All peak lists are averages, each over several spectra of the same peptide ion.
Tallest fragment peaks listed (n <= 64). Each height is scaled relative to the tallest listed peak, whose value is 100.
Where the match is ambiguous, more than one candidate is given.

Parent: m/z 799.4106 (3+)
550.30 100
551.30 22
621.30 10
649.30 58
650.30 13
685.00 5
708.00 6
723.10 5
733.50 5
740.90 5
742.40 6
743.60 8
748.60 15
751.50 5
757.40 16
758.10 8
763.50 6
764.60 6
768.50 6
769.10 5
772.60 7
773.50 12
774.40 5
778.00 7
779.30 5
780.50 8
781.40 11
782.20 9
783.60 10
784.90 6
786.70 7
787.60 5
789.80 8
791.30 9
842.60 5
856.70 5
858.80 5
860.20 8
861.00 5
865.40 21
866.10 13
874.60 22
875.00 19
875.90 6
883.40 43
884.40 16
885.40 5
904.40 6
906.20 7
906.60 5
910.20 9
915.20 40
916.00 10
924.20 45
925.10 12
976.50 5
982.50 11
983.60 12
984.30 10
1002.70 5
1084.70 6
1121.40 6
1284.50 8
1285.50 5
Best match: TKYPGTYLTFELVSFVPYDR
Match confidence: 90%
Elemental formula: C115H166N24O32 | Intensity explained: 55% | Bond coverage: 5 of 19 | Protein: Xaa-Pro aminopeptidase 2 (Xpnpep2, Q99MA2) | Protein positions: 579-598 | Protein's organism: Rattus norvegicus
Fragment matches:
ion	m/z
y4	550.30
y5	649.30
b16^2	924.20
y7	883.40
b16-H2O^2	915.20
y4 isotope	551.30
b15^2	874.60
y7-H2O or b15-H2O^2	865.40
b13^2	757.40
y7 isotope	884.40
b13-H2O^2	748.60
y5 isotope	650.30
y8	982.50
b12^2	708.00
y17^2	1002.70
y6-NH3	779.30

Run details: Organism of origin: Rattus norvegicus. These are CID spectra. Low-resolution MS/MS; allow 0.5 m/z on fragment masses.